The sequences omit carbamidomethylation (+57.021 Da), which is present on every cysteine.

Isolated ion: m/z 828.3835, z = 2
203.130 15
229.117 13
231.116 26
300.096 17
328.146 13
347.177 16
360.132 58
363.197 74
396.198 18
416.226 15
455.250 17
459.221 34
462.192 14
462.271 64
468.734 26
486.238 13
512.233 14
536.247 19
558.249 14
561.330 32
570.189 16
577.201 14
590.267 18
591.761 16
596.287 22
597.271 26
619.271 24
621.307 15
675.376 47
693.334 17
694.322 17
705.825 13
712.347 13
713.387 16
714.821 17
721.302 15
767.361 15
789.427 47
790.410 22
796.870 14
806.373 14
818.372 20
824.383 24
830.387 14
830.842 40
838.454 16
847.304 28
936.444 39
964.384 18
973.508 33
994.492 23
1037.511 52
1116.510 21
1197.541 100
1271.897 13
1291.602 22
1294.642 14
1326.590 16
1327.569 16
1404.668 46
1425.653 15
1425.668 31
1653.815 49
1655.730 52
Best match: MVVECTM[+15.9949]NNVVSTR
Match probability: 0.99
Formula: C65H114N20O24S3; Precursor error: +2.9 ppm; Matched intensity: 38%; Backbone bonds with an ion: 10 of 13; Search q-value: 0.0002; Observed mass: 1654.752 Da; Stretches of unproven order: M1-V2, S12-R14
Annotation: 363.197 is y3, 462.271 is y4, 561.330 is y5, 675.376 is y6, 789.427 is y7, 936.444 is y8, 468.734 is y8^2, 1037.511 is y9, 1197.541 is y10, 1326.590 is y11, 1425.653 is y12, 231.116 is b2, 459.221 is b4, 973.508 is y9-CH4SO, 590.267 is y10-H2O^2

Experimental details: Species: Mus musculus. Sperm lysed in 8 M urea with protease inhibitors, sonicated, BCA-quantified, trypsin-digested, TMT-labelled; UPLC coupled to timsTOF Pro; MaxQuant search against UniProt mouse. Digestion of the proteins employed trypsin. The spectra were recorded on timsTOF Pro. Multiply charged fragments may be listed at their singly charged m/z, since the data were charge-deconvoluted.